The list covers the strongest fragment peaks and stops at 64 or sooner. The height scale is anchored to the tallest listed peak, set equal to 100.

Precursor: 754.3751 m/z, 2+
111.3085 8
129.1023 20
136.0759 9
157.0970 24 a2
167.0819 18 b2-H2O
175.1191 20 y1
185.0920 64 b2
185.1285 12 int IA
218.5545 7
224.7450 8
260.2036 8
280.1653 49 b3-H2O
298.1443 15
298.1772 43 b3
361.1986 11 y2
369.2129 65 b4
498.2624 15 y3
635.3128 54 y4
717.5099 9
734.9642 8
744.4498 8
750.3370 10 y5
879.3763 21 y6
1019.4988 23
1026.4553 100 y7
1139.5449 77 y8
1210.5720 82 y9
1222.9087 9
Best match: PSIALFEDHHWR
Est. probability: 0.99
Close rivals: none found
Matched intensity: 83%; Bonds covered: 10 of 11; Source protein: Putative glucosamine-1-phosphate N-acetyltransferase (NVIE_006810, A0A060HMT9); Position in protein: 2-13; Taxon: Nitrososphaera viennensis; Neutral mass: 1506.736 Da; Order not shown by the fragments: P1-S2

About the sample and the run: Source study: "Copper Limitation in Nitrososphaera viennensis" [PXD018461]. Taxon: Nitrososphaera viennensis EN76. Experimental condition: strain: EN76; material: cells; treatment: copper limitation (TETA chelator); time: 13 days; extract: TRIzol protein extract. The digestion used trypsin. Source instrument: Q Exactive Plus. Multiply charged fragments may be listed at their singly charged m/z, since the data were charge-deconvoluted.